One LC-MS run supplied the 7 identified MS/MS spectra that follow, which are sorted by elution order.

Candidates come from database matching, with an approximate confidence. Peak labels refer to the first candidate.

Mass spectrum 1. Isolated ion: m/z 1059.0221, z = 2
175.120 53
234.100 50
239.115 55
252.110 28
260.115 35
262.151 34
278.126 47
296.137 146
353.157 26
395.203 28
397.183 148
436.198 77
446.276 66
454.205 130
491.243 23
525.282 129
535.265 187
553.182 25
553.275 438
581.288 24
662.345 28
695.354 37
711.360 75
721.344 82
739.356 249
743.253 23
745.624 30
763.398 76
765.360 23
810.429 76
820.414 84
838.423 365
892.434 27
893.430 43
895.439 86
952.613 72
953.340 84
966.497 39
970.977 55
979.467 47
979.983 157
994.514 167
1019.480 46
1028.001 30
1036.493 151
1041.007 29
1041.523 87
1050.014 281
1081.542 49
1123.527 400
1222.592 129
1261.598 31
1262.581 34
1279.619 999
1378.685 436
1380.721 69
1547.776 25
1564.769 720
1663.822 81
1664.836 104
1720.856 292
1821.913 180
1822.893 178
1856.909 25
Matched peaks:
175.120 y1 +R
262.151 y2 +S
446.276 y4 +AL
662.345 y6 +SE
763.398 y7 +T
892.434 y8 +E
979.467 y9 +S
1036.493 y10 +G
1123.527 y11 +S
1222.592 y12 +V
1279.619 y13 +G
1378.685 y14 +V
1564.769 y15 +W
1663.822 y16 +V
1720.856 y17 +G
1821.913 y18 +T
979.983 y19++ +H
296.137 b3 +GTH
397.183 b4 +T
454.205 b5 +G
553.275 b6 +V
739.356 b7 +W
838.423 b8 +V
895.439 b9 +G
994.514 b10 +V
1081.542 b11 +S
1019.480 y10-NH3
1261.598 y13-H2O
1262.581 y13-NH3
970.977 y19-H2O++
278.126 b3-H2O
436.198 b5-H2O
535.265 b6-H2O
721.344 b7-H2O
820.414 b8-H2O
525.282 a6
711.360 a7
810.429 a8
1050.014 prec-H2O++
239.115 int TH
395.203 int HTGV
1664.836 y16 isotope
Proposed peptide: GTHTGVWVGVSGSETSEALSR
Conf.: almost certain, 99%
Alternative assignments: none
Precursor mass error: +5.3 ppm | Backbone bonds with an ion: 17 of 20 | Protein: Fatty acid synthase (FASN, P49327) | Species: Homo sapiens

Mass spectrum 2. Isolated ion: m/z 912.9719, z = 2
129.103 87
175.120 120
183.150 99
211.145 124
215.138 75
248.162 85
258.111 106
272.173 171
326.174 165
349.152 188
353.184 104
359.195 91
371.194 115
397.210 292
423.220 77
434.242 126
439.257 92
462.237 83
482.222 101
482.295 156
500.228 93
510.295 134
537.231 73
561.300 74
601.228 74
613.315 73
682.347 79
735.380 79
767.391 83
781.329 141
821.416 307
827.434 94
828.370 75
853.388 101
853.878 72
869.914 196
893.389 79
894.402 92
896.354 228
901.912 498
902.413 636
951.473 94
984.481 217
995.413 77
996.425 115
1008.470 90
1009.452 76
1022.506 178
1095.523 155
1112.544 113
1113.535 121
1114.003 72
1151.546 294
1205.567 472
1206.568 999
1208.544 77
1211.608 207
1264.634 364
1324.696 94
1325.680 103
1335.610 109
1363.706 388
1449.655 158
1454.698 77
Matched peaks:
248.162 y2 +TK
735.380 y6
951.473 y8 +TD
1022.506 y9 +A
1151.546 y10 +E
1264.634 y11 +I
1363.706 y12 +V
682.347 y12++
349.152 b4
462.237 b5 +I
561.300 b6 +V
129.103 y1-H2O
359.195 y3-H2O
434.242 a5
Proposed peptide: GSFGIVIEATDKETETK
Conf.: almost certain, 99%
Alternative assignments: none
Precursor mass error: +7.7 ppm | Backbone bonds with an ion: 8 of 16 | Protein: Serine/threonine-protein kinase 33 (STK33, Q9BYT3) | Species: Homo sapiens

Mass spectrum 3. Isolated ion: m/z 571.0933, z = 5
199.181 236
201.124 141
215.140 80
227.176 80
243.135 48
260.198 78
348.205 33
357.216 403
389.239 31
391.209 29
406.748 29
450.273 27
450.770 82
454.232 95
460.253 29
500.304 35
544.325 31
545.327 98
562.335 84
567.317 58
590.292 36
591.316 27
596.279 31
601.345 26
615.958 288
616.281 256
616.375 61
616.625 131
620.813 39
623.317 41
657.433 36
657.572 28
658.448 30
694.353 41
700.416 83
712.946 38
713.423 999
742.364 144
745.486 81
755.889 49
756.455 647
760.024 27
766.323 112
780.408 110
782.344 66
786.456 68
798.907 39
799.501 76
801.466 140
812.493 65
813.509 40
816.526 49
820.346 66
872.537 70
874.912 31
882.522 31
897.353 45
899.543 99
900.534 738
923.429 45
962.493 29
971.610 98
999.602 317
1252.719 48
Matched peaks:
590.292 y5
820.346 y7 +DD
596.279 y10++ +WGK
782.344 y13++ +GWE
874.912 y15++ +GK
923.429 y16++ +P
615.958 y16+++
760.024 y20+++
227.176 b2 +LL
199.181 a2
Proposed peptide: LLPLHFAVDPGKGWEWGKDDSDNVR
Conf.: highly likely, 90%
Alternative assignments: none
Precursor mass error: +7.4 ppm | Backbone bonds with an ion: 8 of 24 | Protein: OTU domain-containing protein 7B (OTUD7B, Q6GQQ9) | Species: Homo sapiens
Likely interfering peptide: RM[Oxidation]FEGEMASLTAILK [z=3] - y2 260.198, y6 658.448, y7 745.486, b6 766.323, y8 816.526

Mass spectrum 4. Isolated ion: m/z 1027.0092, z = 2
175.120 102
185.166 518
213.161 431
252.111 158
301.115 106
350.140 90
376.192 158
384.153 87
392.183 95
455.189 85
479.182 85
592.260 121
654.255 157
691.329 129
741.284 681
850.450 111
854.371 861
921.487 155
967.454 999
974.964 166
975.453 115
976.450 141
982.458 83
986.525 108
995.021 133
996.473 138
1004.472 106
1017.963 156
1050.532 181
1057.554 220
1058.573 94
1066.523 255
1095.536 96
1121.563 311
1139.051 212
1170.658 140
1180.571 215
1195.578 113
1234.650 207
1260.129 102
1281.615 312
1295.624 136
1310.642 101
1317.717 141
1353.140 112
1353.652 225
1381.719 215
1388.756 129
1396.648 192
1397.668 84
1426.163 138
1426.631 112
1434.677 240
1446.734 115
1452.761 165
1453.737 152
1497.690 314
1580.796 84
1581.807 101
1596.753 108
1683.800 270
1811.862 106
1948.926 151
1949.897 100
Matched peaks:
175.120 y1 +R
850.450 y7
921.487 y8 +A
1050.532 y9 +E
1121.563 y10 +A
1234.650 y11 +L
1381.719 y12 +F
1452.761 y13 +A
301.115 b3 +NDA
986.525 y9-CH4SO
1170.658 y11-CH4SO
1317.717 y12-CH4SO
1388.756 y13-CH4SO
384.153 b4-H2O
455.189 b5-H2O
Proposed peptide: NDATAQAFLAEASVM[Oxidation]TQLR
Conf.: highly likely, 90%
Alternative assignments: none
Precursor mass error: +4.5 ppm | Backbone bonds with an ion: 9 of 18 | Protein: Tyrosine-protein kinase CSK (CSK, P41240) | Species: Homo sapiens

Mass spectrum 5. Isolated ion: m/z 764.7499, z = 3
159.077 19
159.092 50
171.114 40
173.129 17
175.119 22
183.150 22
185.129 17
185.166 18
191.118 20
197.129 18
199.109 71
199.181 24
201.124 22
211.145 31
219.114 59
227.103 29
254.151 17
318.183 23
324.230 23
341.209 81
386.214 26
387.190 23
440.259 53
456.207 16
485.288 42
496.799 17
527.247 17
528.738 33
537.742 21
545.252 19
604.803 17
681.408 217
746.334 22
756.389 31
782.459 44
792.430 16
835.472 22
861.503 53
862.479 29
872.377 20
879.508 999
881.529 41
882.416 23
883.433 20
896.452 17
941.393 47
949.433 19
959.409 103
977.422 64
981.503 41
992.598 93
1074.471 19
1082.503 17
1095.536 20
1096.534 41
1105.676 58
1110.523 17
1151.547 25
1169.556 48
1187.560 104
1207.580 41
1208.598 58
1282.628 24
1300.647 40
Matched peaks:
175.119 y1 +R
386.214 y4 +GGP
485.288 y5 +V
681.408 y7 +PV
341.209 y7++
782.459 y8 +T
879.508 y9 +P
440.259 y9++
992.598 y10 +L
496.799 y10++
1105.676 y11 +L
159.077 b2 +AS
387.190 b4 +LD
545.252 b6 +SA
746.334 b9 +GGS
977.422 b12 +GSS
1074.471 b13 +P
1187.560 b14 +I
1300.647 b15 +L
861.503 y9-H2O
862.479 y9-NH3
254.151 b3-H2O
456.207 b5-H2O
527.247 b6-H2O
872.377 b11-H2O
959.409 b12-H2O
1169.556 b14-H2O
1282.628 b15-H2O
949.433 a12
171.114 int PT-CO
173.129 int SL-CO
183.150 int PI-CO
197.129 int PV
199.109 int PT
201.124 int SL
211.145 int PI
324.230 int PIL
Proposed peptide: ASLDSAGGSGSSPILLPTPVVGGPR
Conf.: almost certain, 99%
Alternative assignments: none
Precursor mass error: +6.9 ppm | Backbone bonds with an ion: 14 of 24 | Protein: Rhotekin (RTKN, Q9BST9) | Species: Homo sapiens

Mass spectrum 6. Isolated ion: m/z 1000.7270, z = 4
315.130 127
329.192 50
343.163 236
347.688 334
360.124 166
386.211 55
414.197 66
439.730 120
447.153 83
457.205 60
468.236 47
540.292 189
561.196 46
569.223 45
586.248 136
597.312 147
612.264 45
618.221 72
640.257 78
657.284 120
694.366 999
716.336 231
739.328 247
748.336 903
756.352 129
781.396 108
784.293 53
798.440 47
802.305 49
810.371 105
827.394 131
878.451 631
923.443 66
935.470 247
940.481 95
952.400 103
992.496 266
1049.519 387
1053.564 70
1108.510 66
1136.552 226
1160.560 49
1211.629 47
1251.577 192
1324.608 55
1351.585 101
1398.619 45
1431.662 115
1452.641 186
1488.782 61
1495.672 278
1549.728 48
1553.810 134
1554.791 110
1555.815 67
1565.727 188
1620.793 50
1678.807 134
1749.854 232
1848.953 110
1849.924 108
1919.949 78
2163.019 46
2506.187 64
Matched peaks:
329.192 y3 +GPR
386.211 y4 +G
540.292 y6 +PG
597.312 y7 +G
694.366 y8 +P
347.688 y8++
781.396 y9 +S
878.451 y10 +P
439.730 y10++
935.470 y11 +G
468.236 y11++
992.496 y12 +G
1049.519 y13 +G
1136.552 y14 +S
1251.577 y15 +D
1398.619 y16 +M[Oxidation]
1495.672 y17 +P
748.336 y17++
343.163 b3 +NDI
457.205 b4 +N
586.248 b5 +E
657.284 b6 +A
756.352 b7 +V
827.394 b8 +A
940.481 b9 +L
1053.564 b10 +L
1553.810 b14
1431.662 y17-CH4SO
716.336 y17-CH4SO++
569.223 b5-NH3
640.257 b6-NH3
739.328 b7-NH3
810.371 b8-NH3
923.443 b9-NH3
315.130 int NEA
360.124 int PM[Oxidation]D
414.197 int NEAV
561.196 int PM[Oxidation]DSGG
Proposed peptide: NDINEAVALLTNERPGLDYGGYEPM[Oxidation]DSGGGPSPGPGGGPR
Conf.: almost certain, 99%
Alternative assignments: none
Precursor mass error: +11.2 ppm | Backbone bonds with an ion: 23 of 39 | Protein: Ubiquitin carboxyl-terminal hydrolase 24 (USP24, Q9UPU5) | Species: Homo sapiens

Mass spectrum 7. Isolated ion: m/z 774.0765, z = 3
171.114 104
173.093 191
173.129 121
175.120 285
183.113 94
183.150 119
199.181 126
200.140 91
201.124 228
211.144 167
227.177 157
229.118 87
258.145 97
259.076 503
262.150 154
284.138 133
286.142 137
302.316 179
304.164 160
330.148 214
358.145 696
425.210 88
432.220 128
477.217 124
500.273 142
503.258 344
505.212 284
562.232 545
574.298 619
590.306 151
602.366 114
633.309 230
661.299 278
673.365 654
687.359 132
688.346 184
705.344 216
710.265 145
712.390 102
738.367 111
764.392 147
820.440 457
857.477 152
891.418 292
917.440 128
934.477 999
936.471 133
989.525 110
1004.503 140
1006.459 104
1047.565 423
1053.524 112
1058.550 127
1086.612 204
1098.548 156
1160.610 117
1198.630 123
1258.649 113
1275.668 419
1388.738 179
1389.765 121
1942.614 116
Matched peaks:
175.120 y1 +R
304.164 y2 +E
432.220 y3 +Q
503.258 y4 +A
574.298 y5 +A
673.365 y6 +V
820.440 y7 +F
934.477 y8 +N
1047.565 y9 +L
1275.668 y11 +DL
1388.738 y12 +I
259.076 b2 +[Gln->pyro-Glu]-QM[Oxidation]
358.145 b3 +V
505.212 b4 +F
562.232 b5 +G
661.299 b6 +V
917.440 y8-NH3
1258.649 y11-NH3
330.148 a3
477.217 a4
633.309 a6
1160.610 prec++
171.114 int VA
173.093 int TA
173.129 int VT-CO
183.113 int VT-H2O
199.181 int LL-CO
201.124 int VT
227.177 int LL
229.118 int ID
Proposed peptide: [Gln->pyro-Glu]-QM[Oxidation]VFGVVTAIDLLNFVAAQER
Conf.: almost certain, 99%
Alternative assignments: none
Precursor mass error: +6.2 ppm | Backbone bonds with an ion: 16 of 20 | Protein: Cystathionine beta-synthase (CBS, P35520) | Species: Homo sapiens

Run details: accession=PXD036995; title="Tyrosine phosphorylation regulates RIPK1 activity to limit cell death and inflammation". Sample: Homo sapiens. The study asks how tyrosine phosphorylation of RIPK1 regulates TNF-induced cell death and inflammation. For the proteomics part, Flag-tagged human RIPK1 was overexpressed in HEK293T cells and immunoprecipitated to identify associated proteins, including candidate kinases, by LC-MS/MS of excised gel bands. Sample details: strain: HEK293T; material: cells; genotype: overexpression of Flag-tagged human RIPK1; treatment: anti-Flag pull-down of Flag-RIPK1; extract: anti-Flag immunoprecipitate, in-gel tryptic digest. The proteins underwent trypsin digestion. The instrument in this experiment was Orbitrap Fusion; ions were fragmented by HCD.